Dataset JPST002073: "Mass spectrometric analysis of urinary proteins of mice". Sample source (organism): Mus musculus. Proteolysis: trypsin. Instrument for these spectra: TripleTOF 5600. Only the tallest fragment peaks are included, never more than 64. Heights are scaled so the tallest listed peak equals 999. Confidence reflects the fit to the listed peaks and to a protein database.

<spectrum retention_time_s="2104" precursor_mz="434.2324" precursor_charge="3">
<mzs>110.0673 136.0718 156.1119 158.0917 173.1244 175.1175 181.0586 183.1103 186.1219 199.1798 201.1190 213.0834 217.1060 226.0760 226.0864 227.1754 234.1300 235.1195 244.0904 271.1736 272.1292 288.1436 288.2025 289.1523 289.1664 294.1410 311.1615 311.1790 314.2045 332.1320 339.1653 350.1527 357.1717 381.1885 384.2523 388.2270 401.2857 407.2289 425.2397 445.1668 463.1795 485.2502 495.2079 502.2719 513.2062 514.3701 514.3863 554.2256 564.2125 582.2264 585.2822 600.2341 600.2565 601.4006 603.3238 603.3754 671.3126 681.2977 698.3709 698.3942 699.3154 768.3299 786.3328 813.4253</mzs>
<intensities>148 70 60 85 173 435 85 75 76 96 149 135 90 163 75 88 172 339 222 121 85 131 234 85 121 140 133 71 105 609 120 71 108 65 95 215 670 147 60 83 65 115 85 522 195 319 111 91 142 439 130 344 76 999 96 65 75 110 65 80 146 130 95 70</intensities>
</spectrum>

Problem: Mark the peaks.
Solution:
m/z 175.1175: y1
m/z 289.1664: y2
m/z 388.2270: y3
m/z 502.2719: y4
m/z 603.3238: y5
m/z 244.0904: b2
m/z 357.1717: b3
m/z 585.2822: b5
m/z 698.3709: b6
m/z 158.0917: y1-NH3
m/z 272.1292: y2-NH3
m/z 485.2502: y4-NH3
m/z 698.3942: y6-H2O
m/z 813.4253: y7-H2O
m/z 226.0864: b2-H2O
m/z 339.1653: b3-H2O

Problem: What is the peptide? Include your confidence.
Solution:
* ENIIDLTNVNR | confident